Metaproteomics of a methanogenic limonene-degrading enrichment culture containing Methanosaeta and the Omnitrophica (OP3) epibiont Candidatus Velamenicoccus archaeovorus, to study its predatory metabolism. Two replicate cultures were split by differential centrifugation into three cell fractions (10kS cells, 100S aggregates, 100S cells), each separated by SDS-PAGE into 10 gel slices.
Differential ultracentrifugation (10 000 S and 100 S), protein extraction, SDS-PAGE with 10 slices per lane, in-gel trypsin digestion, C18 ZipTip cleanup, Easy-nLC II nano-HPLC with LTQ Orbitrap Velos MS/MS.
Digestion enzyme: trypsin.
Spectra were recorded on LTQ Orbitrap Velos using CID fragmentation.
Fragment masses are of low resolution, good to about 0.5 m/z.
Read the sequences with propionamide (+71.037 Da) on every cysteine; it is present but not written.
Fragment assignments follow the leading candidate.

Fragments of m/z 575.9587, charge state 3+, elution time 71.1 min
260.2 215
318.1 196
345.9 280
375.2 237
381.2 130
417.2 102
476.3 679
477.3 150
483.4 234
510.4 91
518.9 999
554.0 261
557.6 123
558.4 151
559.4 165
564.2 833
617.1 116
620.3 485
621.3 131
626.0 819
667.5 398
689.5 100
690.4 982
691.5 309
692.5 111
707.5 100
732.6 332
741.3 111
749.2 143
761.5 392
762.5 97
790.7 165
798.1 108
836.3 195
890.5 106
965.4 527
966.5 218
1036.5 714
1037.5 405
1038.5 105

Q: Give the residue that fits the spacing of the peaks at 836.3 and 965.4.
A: The distance between the peaks is 129.1, which fits the residue mass of glutamate (E), 129.0.

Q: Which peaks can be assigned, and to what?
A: b9++ = 518.9, y6 = 690.4, b11++ = 626.0, b9 = 1036.5, y4 = 476.3, b8 = 965.4, b5 = 620.3, b9 M+1 = 1037.5, b12-H2O++ = 667.5, y7 = 761.5, y6 M+1 = 691.5, y6++ = 345.9, y10++ = 554.0, y3 = 375.2, b8++ = 483.4, b8 M+1 = 966.5, y2 = 260.2, b7 = 836.3, y5-H2O = 559.4, b14++ = 790.7, y4 M+1 = 477.3, b5 M+1 = 621.3, y7++ = 381.2, y13++ = 741.3, y14-H2O++ = 798.1, y8 = 890.5, b6 = 707.5, y7 M+1 = 762.5, y9++ = 510.4

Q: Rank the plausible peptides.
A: IMDFLSEEAITTDLK
Estimated confidence: 0.99
Other candidates: none found

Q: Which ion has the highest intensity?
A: m/z 518.9 corresponds to b9++, i.e. the first 9 residues (IMDFLSEEA), charge 2+.

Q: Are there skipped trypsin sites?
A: Zero.

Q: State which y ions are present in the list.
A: y2, y3, y4, y6, y7, y8, y9, y10 and y13.

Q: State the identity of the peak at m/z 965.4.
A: That peak, m/z 965.4, is b8: the first 8 residues (IMDFLSEE), charge 1+.